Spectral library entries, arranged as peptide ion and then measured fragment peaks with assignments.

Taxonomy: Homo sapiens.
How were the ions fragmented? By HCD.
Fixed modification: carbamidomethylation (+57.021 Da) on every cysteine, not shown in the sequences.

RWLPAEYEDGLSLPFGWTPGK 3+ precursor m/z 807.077
120.081 7 imm F
136.076 23 imm Y
147.113 9 y1
159.092 7 imm W
204.135 12 y2
217.134 17 internal-PF-28
240.135 8
245.129 10 internal-PF
298.141 7 internal-PAE
301.187 62 y3
302.150 12 internal-PFG
355.161 7
402.235 35 y4
428.278 7 a3
445.232 23 y8^2+
456.272 49 b3
460.236 10
488.230 10 internal-PFGW
561.283 7
570.359 7
571.267 14
589.277 19 internal-PFGWT
624.361 11 b5
645.336 19 y6
705.272 7 internal-PAEYED
753.404 53 b6
792.405 11 y7
871.446 9 y8-18
889.457 100 y8
916.469 23 b7
1002.543 11 y9
1045.510 21 b8
1089.573 27 y10
1160.539 26 b9
1217.559 61 b10
1330.649 9 b11
1399.667 29 b12-18
1417.680 9 b12
1502.766 11 a13
1530.756 15 b13
Confidence: confident

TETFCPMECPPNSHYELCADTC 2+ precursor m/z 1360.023
120.081 19 imm F
133.043 33 imm C(cam)
179.049 59 y1
231.098 47 b2
249.123 24 internal-TF
280.096 39 y2
308.105 20 internal-FC
314.135 66 b3-18
332.146 69 b3
347.102 18 internal-CAD
358.145 34 internal-PME
389.130 25 internal-CPM
409.153 24 internal-TFC
433.208 17
448.150 38 y4-18
461.205 46 b4-18
466.160 19 y4
478.230 16
479.214 20 b4
496.239 24
518.176 69 internal-CPME
530.224 22
603.215 16
621.234 42 b5-18
626.195 38 y5
639.243 29 b5
739.271 17 y6
849.320 18 b7-18
981.360 19
996.369 18 b8
1020.523 17
1031.892 23 y17-18^2+
1040.906 41 y17^2+
1120.898 24 y18^2+
1156.413 19 b9
1284.505 20
1563.622 100 y13
1565.600 24
1723.603 25
2080.817 30 y17
Confidence: confident

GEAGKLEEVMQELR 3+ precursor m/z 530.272
120.081 13
124.040 14
129.102 60
133.061 27
134.045 11
141.066 57
159.076 80 a2
175.119 31 y1
185.164 13
186.124 20 internal-GK
187.071 74 b2
201.123 18 internal-EV-28
213.159 19
215.139 11 internal-LE-28
229.118 13 internal-EV
243.134 17 internal-LE
257.160 15 internal-AGK
286.139 23
288.202 40 y2
326.243 18
338.676 11 y5^2+
352.233 13
370.243 16 internal-AGKL
417.245 32 y3
499.291 10
528.279 16 y4-17
545.304 90 y4
595.315 19
628.330 14
662.770 10
666.357 13 y11^2+
676.344 100 y5
685.351 11 b7
701.870 27 y12^2+
775.414 26 y6
814.391 40 b8
904.457 22 y7
913.467 21 b9
1033.495 40 y8
1146.586 28 y9
Confidence: confident

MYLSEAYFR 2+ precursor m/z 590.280
102.055 4 imm E
104.053 19 imm M
110.072 11
120.081 13 imm F
129.102 12
130.087 7
136.076 27 imm Y
147.113 10
148.076 4
159.092 6
170.060 3
175.119 13 y1
201.124 5 internal-LS
209.741 10
222.095 24
249.160 8
267.117 100 a2
288.119 4 internal-SEA
295.111 32 b2
305.161 4 y2-17
322.188 4 y2
408.195 5 b3
468.225 3 y3-17
485.252 5 y3
532.322 3
556.288 23 y4
685.330 18 y5
719.303 3
772.362 76 y6
790.942 4
819.406 4
820.406 5
867.437 5 y7-18
885.447 87 y7
904.499 3
905.498 5
932.487 3
933.492 5
1004.564 4
1048.508 26 y8
Confidence: confident